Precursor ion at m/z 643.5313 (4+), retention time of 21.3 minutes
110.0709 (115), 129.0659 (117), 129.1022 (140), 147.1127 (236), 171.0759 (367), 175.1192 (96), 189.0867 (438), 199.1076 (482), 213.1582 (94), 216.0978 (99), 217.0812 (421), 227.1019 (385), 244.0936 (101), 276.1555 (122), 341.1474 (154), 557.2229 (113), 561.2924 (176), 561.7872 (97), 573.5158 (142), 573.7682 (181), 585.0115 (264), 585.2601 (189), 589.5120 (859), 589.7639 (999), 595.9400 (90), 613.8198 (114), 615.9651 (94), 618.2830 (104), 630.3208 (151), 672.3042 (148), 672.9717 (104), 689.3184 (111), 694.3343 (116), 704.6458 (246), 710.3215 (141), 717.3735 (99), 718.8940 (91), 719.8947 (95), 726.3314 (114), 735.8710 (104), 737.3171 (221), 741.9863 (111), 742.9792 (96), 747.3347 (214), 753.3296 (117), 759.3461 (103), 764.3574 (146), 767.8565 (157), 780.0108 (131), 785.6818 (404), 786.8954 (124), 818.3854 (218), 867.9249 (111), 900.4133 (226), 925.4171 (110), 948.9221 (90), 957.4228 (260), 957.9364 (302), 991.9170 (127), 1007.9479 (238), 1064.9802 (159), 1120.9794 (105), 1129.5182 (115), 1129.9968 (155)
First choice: TDPENTDYTM[+15.9949]EHGATRNFQAEK, 0.99
PTMs: oxidation on M10 | Mass error: -0.7 ppm | Matched intensity: 49% | Cleavages seen: 11 of 21 | Taxon: Homo sapiens
Peak assignments:
147.1127	y1
276.1555	y2
561.2924	y10 2+
694.3343	y12 2+
767.8565	y13 2+
818.3854	y14 2+
957.4228	y16 2+
1007.9479	y17 2+
672.3042	y17 3+
1064.9802	y18 2+
710.3215	y18 3+
753.3296	y19 3+
785.6818	y20 3+
589.5120	y20 4+
217.0812	b2
557.2229	b5
129.1022	y1-H2O
759.3461	y13-NH3 2+
948.9221	y16-NH3 2+
1120.9794	y19-NH3 2+
189.0867	a2
341.1474	int(PEN)
110.0709	H immonium
589.7639	y20 4+ isotope

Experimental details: Organism(s): Homo sapiens. Digestion of the proteins employed trypsin. The fragments were produced by HCD.